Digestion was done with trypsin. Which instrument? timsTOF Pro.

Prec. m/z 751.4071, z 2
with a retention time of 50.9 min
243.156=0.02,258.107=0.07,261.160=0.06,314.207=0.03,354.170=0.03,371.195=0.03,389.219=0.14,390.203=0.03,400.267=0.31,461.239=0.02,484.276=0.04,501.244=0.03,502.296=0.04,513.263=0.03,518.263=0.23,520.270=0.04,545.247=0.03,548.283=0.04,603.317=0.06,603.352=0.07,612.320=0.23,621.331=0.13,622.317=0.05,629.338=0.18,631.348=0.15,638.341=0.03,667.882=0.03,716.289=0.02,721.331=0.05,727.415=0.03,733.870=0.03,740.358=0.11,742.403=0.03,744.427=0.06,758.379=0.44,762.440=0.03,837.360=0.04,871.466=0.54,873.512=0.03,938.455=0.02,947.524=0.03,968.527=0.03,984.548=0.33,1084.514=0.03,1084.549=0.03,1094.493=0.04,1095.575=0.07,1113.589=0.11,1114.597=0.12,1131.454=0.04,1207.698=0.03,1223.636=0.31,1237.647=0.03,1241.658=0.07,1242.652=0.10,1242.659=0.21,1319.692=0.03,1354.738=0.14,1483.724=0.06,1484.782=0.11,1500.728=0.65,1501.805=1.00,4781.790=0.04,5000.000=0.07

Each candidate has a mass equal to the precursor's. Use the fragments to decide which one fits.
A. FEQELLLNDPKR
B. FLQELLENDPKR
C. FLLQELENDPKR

The answer is B.

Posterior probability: 0.99
Fragment ions: 258.107 = internal QE, 261.160 = b(2), 371.195 = internal LQE, 389.219 = b(3), 400.267 = y(3), 484.276 = internal LQEL, 518.263 = b(4), 603.352 = a(5), 621.331 = y(10)++, 629.338 = y(5), 631.348 = b(5), 742.403 = parent-H2O++, 744.427 = b(6), 758.379 = y(6), 871.466 = y(7), 984.548 = y(8), 1095.575 = y(9)-H2O, 1113.589 = y(9), 1114.597 = y(9) iso1, 1223.636 = y(10)-H2O, 1241.658 = y(10), 1242.652 = y(10) iso1, 1354.738 = y(11), 1501.805 = parent